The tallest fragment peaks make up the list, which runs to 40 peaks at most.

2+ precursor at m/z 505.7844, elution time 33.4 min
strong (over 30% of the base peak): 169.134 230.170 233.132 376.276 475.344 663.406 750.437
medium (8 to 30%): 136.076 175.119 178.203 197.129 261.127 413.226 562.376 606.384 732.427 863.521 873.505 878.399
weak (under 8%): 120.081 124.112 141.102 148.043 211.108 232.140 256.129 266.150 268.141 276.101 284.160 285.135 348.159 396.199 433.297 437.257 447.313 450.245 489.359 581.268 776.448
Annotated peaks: 376.28 [y1+ +K(tmt)], 475.34 [y2+ +V], 606.38 [y3+ +M], 663.41 [y4+ +G], 750.44 [y5+ +S], 863.52 [y6+ +L], 261.13 [b2+ +M(ox)L], 348.16 [b3+ +S], 732.43 [y5-H2O+], 197.13 [b2-CH4SO+], 284.16 [b3-CH4SO+], 233.13 [a2+], 276.10 [int. SGM], 230.17 [tag ion]
Match: M(ox)LSGMVK(tmt) (confident)
Modified residues: oxidation on M1 and a TMT 6/10/11-plex tag on K7
Elemental formula: C40[13C]4H80N9[15N]O12S2
Calculated mass: 1009.5503 Da
Mass error: +3.9 ppm
Share of listed intensity explained: 71%
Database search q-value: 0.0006
Protein match: Lysine--tRNA ligase (Kars1, Q99MN1)
Taxon: Mus musculus
Order not shown by the fragments: none

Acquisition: This one is from Mus musculus. Recorded for this sample: run type: fraction series; material: liver; genotype: Hlcs floxed; time: 24 h fasted; tmt mix: eGFP-injected control and iCre-injected Hlcs liver knockout; fraction: 16. The protease used was trypsin. The instrument in this experiment was Orbitrap Fusion Lumos; ions were fragmented by HCD.